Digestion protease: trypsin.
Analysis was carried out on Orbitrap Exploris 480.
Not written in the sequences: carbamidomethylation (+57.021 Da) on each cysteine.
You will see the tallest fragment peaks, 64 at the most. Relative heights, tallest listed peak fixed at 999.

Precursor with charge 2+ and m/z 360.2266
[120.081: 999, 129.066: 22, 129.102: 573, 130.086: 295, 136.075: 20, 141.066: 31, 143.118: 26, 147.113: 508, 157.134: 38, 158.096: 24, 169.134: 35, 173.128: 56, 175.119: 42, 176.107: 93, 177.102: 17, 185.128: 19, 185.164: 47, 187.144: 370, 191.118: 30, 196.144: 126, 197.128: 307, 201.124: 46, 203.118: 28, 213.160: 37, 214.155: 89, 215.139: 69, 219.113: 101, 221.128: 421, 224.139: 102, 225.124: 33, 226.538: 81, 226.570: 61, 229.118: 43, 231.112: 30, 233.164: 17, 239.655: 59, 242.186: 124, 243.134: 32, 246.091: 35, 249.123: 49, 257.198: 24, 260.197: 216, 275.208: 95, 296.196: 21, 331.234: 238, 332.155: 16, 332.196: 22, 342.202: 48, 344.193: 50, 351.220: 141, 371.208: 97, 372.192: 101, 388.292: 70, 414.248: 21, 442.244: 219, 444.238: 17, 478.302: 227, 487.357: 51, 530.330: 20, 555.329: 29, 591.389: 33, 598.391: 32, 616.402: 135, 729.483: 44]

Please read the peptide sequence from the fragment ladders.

The neutral mass of the precursor (m/z 360.2266, 2+) is 718.439 Da.

y ions: C-terminus first, starting mass water plus a proton (19.018):
y1 147.113: +128.095 = K
y2 260.197: +113.084 = L/I
y3 331.234: +71.037 = A
y4 478.302: +147.068 = F
y5 591.389: +113.087 = L/I
What remains between the final y ion and the whole peptide (MH+)? 128.06 = a gap consistent with Q, or A + G

The steps fix [128.06 Da]LFALK, where a mass stands for residues that they leave open. Read L as L or I.

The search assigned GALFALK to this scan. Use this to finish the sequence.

GA weighs 128.059, for the gap of 128.06.
Total: 718.438 Da calculated, 718.439 Da from the precursor.

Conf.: 98%
Ion assignments:
mz,ion
120.08,F immonium
129.07,b2
129.10,y1-H2O
130.09,y1-NH3
147.11,y1
157.13,int. AL-CO
185.13,int. AL
191.12,int. FA-CO
214.16,a3
219.11,int. FA
224.14,b3-H2O
239.66,y4++
242.19,y2-H2O
260.20,y2
296.20,y5++
331.23,y3
332.20,int. ALF
351.22,precursor-H2O++
371.21,b4-H2O
442.24,b5-H2O
478.30,y4
555.33,b6-H2O
591.39,y5